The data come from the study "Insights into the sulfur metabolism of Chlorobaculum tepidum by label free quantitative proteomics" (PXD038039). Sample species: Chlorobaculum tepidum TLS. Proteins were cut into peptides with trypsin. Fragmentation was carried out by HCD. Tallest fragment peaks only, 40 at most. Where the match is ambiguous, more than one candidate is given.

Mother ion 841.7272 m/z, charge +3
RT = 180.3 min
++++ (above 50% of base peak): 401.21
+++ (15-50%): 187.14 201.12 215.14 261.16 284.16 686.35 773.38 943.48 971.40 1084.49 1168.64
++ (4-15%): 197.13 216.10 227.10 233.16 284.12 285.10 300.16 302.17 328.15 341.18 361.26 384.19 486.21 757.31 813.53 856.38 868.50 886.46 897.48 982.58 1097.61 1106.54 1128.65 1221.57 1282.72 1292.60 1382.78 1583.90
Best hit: M(+15.99)HAQSWVDLFADYGLSGLDPER [near certain]
Modified residues: oxidation on M1; Elemental formula: C112H163N29O36S; Theoretical neutral mass: 2522.1536 Da; Mass error: +2.4 ppm; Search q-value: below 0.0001; Species: Chlorobaculum tepidum; Observed mass: 2522.160 Da; Order taken from the database: M1-H2, A3-W6, G17-D19, P20-R22
Ions assigned: 401.21 y3 | 686.35 y6 | 773.38 y7 | 886.46 y8 | 943.48 y9 | 1106.54 y10 | 1221.57 y11 | 1292.60 y12 | 285.10 b2 | 757.31 b6 | 856.38 b7 | 971.40 b8 | 486.21 b8++ | 1084.49 b9 | 384.19 y3-NH3 | 201.12 int(LS) | 216.10 int(QS) | 227.10 int(PE) | 233.16 int(LF-CO) | 261.16 int(LF)